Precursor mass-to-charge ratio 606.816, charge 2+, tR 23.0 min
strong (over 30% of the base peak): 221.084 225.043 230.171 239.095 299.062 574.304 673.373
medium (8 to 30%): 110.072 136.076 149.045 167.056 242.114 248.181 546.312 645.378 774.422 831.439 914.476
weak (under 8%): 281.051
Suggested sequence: (tmt)-GTGEVTGTVY
P(correct): 0.80
Observed mass: 1211.617 Da
Labelled peaks: 136.076 [immonium Y], 230.171 [cleaved tag], 546.312 [a4+], 574.304 [b4+], 645.378 [a5+], 673.373 [b5+], 774.422 [b6+], 831.439 [b7+], 914.476 [b8-H2O+]

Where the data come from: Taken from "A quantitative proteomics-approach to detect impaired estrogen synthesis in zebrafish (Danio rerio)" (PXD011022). Organism: Danio rerio. Sample details: material: liver; time: 21 days exposure. Digestion was done with trypsin. The data come from Q Exactive.